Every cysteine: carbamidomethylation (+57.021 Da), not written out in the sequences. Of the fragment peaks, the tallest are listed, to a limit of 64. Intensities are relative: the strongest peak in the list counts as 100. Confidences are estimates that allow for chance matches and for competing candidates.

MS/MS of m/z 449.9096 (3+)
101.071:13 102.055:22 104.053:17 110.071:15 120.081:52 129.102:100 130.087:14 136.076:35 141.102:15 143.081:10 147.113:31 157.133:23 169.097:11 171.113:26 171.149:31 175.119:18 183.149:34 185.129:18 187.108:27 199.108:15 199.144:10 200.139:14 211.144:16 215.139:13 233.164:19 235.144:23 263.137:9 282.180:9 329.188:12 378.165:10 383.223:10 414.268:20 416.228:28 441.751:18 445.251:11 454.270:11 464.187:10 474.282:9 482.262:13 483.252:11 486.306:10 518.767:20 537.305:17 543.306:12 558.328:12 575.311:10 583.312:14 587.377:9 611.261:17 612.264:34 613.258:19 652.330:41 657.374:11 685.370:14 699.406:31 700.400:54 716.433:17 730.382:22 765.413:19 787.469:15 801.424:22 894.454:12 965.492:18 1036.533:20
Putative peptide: TPIAAELDDFKK (confidence 99%)
Mods: none | Formula: C61H98N14O20 | Theoretical neutral mass: 1346.7082 Da | Intensity explained: 40% | Cleavages seen: 9 of 11 | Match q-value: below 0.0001 | Precursor neutral mass: 1346.707 Da | Order not fixed by the main ion series: D9-K11
Fragment assignments:
y1+ 147.113
y4+ 537.305
y5+ 652.330
y6+ 765.413
y7+ 894.454
y8+ 965.492
y8++ 483.252
y9+ 1036.533
y9++ 518.767
y10++ 575.311
y11+++ 416.228
b2+ 199.108
b4+ 383.223
b5+ 454.270
b6+ 583.312
y1-H2O+ 129.102
y1-NH3+ 130.087
a2+ 171.113
internal-PIA 282.180
internal-PIAAE 482.262
imm(E) 102.055
imm(F) 120.081

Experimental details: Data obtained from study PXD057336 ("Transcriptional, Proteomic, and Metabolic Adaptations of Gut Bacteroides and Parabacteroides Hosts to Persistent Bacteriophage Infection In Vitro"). Cleavage enzyme: trypsin. MS/MS on Orbitrap Exploris 480, fragmentation by HCD.